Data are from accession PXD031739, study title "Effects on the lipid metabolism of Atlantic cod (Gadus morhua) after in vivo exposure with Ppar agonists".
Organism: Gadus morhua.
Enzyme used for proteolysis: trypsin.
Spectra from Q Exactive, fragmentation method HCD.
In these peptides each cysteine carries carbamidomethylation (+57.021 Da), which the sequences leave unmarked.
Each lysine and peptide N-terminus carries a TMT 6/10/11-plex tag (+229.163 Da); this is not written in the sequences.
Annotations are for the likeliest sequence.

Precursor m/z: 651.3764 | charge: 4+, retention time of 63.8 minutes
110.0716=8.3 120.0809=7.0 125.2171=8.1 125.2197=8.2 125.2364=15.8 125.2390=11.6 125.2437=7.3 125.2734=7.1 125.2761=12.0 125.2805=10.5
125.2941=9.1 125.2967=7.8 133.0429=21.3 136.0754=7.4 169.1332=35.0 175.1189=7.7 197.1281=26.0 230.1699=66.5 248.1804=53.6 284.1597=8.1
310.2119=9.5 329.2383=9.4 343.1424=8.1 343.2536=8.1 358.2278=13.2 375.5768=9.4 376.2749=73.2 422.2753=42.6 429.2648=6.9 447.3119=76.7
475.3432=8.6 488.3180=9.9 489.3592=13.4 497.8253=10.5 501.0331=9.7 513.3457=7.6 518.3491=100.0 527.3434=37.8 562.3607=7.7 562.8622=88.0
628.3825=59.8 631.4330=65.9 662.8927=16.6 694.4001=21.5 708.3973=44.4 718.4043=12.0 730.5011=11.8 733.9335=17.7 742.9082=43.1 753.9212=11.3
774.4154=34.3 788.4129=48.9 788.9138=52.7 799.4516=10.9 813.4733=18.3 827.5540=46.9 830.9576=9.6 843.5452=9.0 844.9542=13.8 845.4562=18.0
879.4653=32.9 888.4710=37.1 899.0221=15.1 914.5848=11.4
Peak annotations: 376.2749 y1, 447.3119 y2, 518.3491 y3, 631.4330 y4, 730.5011 y5, 827.5540 y6, 914.5848 y7, 358.2278 b1, 429.2648 b2, 843.5452 b4, 422.2753 b4++, 527.3434 b6++, 562.8622 b7++, 628.3825 b8++, 708.3973 b9++, 788.4129 b10++, 844.9542 b11++, 888.4710 b12++, 879.4653 b12-H2O++, 169.1332 internal PV-CO, 197.1281 internal PV, 284.1597 internal SPV, 310.2119 internal PVL, 133.0429 C(cam) immonium, 230.1699 cleaved tag, 788.9138 b10++ isotope, 845.4562 b11++ isotope
Top candidate: QAGKPLAMCCISPVLAAK
Assignment confidence: secure
Elemental formula: C106[13C]12H203N26[15N]3O29S3
Monoisotopic mass: 2601.4777 Da
Precursor mass error: -0.5 ppm
Share of listed intensity explained: 68%
Bonds covered: 15 of 17
Source protein: ATP binding cassette subfamily B member 7 (ABCB7, A0A8C5AUM7)
Organism: Gadus morhua
Neutral mass: 2601.476 Da